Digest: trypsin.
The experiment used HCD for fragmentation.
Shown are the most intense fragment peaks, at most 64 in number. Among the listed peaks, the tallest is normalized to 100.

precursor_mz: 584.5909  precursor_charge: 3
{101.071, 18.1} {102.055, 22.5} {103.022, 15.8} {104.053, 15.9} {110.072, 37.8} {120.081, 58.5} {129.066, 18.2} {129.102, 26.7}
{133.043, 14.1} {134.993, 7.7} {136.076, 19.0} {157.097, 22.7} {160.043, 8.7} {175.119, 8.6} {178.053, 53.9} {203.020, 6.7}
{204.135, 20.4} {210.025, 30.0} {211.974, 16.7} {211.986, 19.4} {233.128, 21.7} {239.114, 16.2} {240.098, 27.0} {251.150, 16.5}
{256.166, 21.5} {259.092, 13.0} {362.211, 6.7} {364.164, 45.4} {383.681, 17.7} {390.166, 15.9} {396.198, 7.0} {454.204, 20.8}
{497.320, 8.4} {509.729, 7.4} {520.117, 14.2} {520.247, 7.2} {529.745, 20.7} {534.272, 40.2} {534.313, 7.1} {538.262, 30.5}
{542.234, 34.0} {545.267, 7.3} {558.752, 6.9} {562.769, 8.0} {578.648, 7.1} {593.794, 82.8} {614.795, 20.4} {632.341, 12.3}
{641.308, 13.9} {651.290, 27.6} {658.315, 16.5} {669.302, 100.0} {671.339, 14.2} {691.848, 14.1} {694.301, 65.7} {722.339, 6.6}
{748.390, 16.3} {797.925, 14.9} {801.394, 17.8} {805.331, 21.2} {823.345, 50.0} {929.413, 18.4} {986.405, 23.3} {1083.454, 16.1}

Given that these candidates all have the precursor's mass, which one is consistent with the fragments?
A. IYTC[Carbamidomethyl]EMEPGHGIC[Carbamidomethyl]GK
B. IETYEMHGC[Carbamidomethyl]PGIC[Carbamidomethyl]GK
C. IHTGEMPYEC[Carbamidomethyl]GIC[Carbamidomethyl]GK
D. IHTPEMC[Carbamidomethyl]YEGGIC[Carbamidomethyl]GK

C (IHTGEMPYEC[Carbamidomethyl]GIC[Carbamidomethyl]GK).

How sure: 0.99
Matched peaks:
204.135,y2
364.164,y3
534.272,y5
694.301,y6
823.345,y7
986.405,y8
1083.454,y9
542.234,y9++
251.150,b2
538.262,b5
669.302,b6
383.681,b7++
929.413,b8
129.102,y1-H2O
805.331,y7-H2O
520.247,b5-H2O
651.290,b6-H2O
641.308,a6
239.114,internal HT
390.166,internal PYE
102.055,Imm-E
104.053,Imm-M
110.072,Imm-H
133.043,Imm-C(cam)
136.076,Imm-Y